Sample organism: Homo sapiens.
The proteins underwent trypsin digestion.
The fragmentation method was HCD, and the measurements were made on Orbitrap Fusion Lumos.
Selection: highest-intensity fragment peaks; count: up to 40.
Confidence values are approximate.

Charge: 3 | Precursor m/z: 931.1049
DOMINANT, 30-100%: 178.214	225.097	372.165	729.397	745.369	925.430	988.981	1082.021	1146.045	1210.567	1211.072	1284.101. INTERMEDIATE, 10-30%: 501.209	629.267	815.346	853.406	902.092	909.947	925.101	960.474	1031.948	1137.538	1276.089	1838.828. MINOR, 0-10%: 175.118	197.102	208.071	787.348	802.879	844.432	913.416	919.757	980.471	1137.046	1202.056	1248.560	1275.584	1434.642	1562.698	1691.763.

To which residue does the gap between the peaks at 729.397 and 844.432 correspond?
The step is 115.035; aspartate (D) has residue mass 115.027 and matches it.

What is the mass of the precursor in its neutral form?
It comes to 2790.293 Da, via (m/z − 1.00728) × 3.

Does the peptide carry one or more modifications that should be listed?
Yes, it has carbamidomethylation on C12 and a diglycine remnant of ubiquitin on K21.

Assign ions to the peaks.
y1 at 175.118; y5 at 729.397; y6 at 844.432; y11^2 at 745.369; y12^2 at 802.879; y13^2 at 853.406; y14^2 at 909.947; y15^2 at 960.474; y16^2 at 988.981; y17^2 at 1082.021; y18^2 at 1146.045; y19^2 at 1210.567; y20^2 at 1284.101; y21^3 at 902.092; b2 at 225.097; b3 at 372.165; b4 at 501.209; b5 at 629.267; b6 at 815.346; b17^2 at 1031.948; y16-17^2 at 980.471; y18-18^2 at 1137.046; y18-17^2 at 1137.538; y19-17^2 at 1202.056; y20-17^2 at 1275.584; a2 at 197.102; a6 at 787.348; p-18^3 at 925.101; p-17^3 at 925.430; y19^2 isotope at 1211.072; y20-17^2 isotope at 1276.089

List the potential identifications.
SHFEQWGTLTDC[+57.0215]VVMRDPNTK[+114.0429]R (almost certain)